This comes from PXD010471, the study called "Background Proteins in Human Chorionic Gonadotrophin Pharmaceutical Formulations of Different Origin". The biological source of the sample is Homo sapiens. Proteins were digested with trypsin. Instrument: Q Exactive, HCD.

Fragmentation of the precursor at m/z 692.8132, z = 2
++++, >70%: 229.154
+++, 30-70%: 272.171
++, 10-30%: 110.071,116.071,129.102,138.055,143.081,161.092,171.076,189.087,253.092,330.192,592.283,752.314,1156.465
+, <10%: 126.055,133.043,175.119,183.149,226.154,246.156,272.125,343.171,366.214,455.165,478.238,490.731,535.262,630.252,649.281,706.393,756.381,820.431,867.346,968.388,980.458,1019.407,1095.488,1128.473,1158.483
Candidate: STTDC[Carbamidomethyl]GGPKDHPL [high, 99%]
Modified residues: carbamidomethylation on C5
Molecular formula: C56H89N17O22S
Monoisotopic mass: 1383.6089 Da
Explained intensity: 57%
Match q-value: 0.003
Cleavage: one end was not made by the enzyme
Residues whose order the peaks leave open: S1-T2, P8-D10, P12-L13
Fragment assignments: y2 (229.154); y3 (366.214); y6 (706.393); y8 (820.431); y9 (980.458); y9²⁺ (490.731); y10 (1095.488); b2 (189.087); b10 (1019.407); b11 (1156.465); b2-H2O (171.076); b3-H2O (272.125); a2 (161.092); a11 (1128.473); int(PK) (226.154); int(DH) (253.092); int(PKDH) (478.238); H immonium (110.071); C(cam) immonium (133.043)